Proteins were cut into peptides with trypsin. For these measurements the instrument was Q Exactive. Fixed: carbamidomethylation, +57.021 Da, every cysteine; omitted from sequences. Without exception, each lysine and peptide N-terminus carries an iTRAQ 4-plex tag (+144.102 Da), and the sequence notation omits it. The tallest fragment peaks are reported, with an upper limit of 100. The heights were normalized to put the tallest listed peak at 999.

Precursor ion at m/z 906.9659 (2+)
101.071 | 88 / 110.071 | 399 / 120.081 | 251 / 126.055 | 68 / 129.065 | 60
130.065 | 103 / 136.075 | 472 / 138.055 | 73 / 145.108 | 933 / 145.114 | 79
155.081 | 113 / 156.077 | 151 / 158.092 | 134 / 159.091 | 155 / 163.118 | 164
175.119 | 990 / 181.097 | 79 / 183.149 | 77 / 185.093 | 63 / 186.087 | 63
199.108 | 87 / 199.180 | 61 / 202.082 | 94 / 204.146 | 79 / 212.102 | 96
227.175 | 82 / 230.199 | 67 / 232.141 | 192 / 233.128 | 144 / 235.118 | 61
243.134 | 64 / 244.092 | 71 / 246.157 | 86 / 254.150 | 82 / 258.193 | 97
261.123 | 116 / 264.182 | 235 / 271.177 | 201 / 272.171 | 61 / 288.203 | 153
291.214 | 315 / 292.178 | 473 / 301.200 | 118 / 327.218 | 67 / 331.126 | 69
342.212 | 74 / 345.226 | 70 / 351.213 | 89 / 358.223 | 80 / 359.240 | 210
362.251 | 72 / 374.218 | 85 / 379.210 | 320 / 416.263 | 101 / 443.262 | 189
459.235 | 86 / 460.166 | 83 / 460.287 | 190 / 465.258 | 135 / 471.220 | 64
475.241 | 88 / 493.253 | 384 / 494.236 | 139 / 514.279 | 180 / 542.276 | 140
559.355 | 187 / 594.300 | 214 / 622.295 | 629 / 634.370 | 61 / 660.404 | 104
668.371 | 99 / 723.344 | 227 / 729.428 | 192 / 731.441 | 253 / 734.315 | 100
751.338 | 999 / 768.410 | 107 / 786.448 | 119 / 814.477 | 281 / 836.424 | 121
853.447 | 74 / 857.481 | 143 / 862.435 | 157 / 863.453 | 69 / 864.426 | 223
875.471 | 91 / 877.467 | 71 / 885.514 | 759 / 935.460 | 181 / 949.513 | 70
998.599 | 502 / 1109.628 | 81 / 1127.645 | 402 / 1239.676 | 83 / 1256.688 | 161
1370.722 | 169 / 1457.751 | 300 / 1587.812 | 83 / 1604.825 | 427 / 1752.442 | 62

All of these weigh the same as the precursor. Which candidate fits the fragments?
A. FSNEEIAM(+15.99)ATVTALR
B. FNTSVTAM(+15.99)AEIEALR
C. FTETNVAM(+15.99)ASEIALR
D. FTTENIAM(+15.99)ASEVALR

Answer: A, FSNEEIAM(+15.99)ATVTALR. Series b and y, matched ions: 15 for A, 5 for B, 5 for C and 4 for D.

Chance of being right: 0.99
Assigned peaks: 120.08 [Imm-F], 145.11 [intact tag], 158.09 [y1-NH3], 175.12 [y1], 264.18 [a1], 271.18 [y2-NH3], 288.20 [y2], 292.18 [b1], 331.13 [internal SNE], 342.21 [y3-NH3], 351.21 [a2], 359.24 [y3], 379.21 [b2], 443.26 [y4-NH3], 460.17 [internal SNEE], 460.29 [y4], 465.26 [a3], 475.24 [b3-H2O], 493.25 [b3], 559.36 [y5], 594.30 [a4], 622.30 [b4], 660.40 [y6], 723.34 [a5], 731.44 [y7], 734.32 [b5-NH3], 751.34 [b5], 814.48 [y8-CH4SO], 836.42 [a6], 864.43 [b6], 885.51 [y9-CH4SO], 935.46 [b7], 949.51 [y9], 998.60 [y10-CH4SO], 1127.65 [y11-CH4SO], 1256.69 [y12-CH4SO], 1370.72 [y13-CH4SO], 1457.75 [y14-CH4SO]